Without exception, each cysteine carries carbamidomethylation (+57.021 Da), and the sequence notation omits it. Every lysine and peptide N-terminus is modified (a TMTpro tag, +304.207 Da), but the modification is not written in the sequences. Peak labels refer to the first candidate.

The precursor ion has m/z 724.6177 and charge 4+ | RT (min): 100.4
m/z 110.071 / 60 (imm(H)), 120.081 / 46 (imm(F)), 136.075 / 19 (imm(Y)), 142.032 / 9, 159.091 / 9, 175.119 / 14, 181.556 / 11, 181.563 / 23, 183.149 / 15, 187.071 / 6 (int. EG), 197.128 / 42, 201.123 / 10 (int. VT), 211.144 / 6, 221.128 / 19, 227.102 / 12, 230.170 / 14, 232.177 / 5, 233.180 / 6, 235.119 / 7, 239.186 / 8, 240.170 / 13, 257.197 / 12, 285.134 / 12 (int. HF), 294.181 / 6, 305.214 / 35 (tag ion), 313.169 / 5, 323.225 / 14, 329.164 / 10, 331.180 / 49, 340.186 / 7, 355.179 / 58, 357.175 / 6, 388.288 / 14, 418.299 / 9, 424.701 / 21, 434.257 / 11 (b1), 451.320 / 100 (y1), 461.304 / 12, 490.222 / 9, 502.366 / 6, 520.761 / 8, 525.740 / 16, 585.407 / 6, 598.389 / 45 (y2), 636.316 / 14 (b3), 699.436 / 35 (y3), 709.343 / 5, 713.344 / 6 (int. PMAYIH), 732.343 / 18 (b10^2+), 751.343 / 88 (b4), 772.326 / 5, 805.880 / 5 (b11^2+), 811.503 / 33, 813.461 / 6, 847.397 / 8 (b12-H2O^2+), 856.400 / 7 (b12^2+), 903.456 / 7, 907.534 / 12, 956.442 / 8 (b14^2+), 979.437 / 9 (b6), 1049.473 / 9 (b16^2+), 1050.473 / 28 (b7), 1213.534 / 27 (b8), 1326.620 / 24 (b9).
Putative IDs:
- ESDDPMAYIHFTAEGEVTFK [0.99]
Theoretical neutral mass: 2894.4294 Da
Precursor error: +4.3 ppm
Intensity explained: 53%
Backbone bonds with an ion: 15 of 19
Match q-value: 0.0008
Source protein: Endoplasmin (HSP90B1, P14625)
Protein positions: 365-384
Precursor neutral mass: 2894.442 Da

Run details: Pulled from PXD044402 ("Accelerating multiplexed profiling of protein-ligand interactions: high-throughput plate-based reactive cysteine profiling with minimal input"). Origin (species): Homo sapiens. Experimental condition: strain: HEK293T; material: cell lysate; extract: DBIA-labelled cysteine peptides, streptavidin enrichment. The digesting enzyme was trypsin. For these measurements the instrument was Orbitrap Eclipse and fragmentation was done by HCD.